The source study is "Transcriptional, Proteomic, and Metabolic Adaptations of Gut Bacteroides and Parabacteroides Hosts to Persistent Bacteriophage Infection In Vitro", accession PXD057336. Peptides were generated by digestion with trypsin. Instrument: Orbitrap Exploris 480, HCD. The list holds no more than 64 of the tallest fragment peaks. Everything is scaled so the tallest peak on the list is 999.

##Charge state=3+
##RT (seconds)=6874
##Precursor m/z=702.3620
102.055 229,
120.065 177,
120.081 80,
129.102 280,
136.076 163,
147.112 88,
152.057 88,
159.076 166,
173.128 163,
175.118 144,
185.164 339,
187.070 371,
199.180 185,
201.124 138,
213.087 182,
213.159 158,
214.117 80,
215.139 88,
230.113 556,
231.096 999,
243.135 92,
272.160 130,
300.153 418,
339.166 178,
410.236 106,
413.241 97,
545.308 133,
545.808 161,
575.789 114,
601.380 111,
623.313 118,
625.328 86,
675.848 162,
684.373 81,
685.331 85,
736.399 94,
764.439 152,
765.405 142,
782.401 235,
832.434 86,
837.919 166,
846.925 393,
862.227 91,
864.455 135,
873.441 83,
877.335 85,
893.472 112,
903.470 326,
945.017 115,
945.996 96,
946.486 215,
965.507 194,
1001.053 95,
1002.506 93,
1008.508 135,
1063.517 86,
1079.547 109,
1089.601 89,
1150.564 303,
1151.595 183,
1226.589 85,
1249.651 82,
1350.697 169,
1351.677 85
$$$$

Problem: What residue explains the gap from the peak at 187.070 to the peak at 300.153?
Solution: The step is 113.083; leucine or isoleucine (L/I) has residue mass 113.084 and matches it.

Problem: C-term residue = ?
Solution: Lysine, written K.

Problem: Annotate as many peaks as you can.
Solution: y(1) = 147.112, y(8) = 893.472, y(9) = 1008.508, y(10) = 1079.547, y(11) = 1150.564, y(11)²⁺ = 575.789, y(12) = 1249.651, y(12)²⁺ = 625.328, y(13) = 1350.697, y(13)²⁺ = 675.848, y(15)²⁺ = 782.401, y(16)²⁺ = 846.925, y(17)²⁺ = 903.470, b(2) = 187.070, b(3) = 300.153, b(4) = 413.241, y(1)-H2O = 129.102, y(16)-H2O²⁺ = 837.919, a(2) = 159.076, a(3) = 272.160, Imm-E = 102.055, Imm-F = 120.081

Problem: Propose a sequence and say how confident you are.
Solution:
- DALLENVTVAADGKIDFADK, 0.99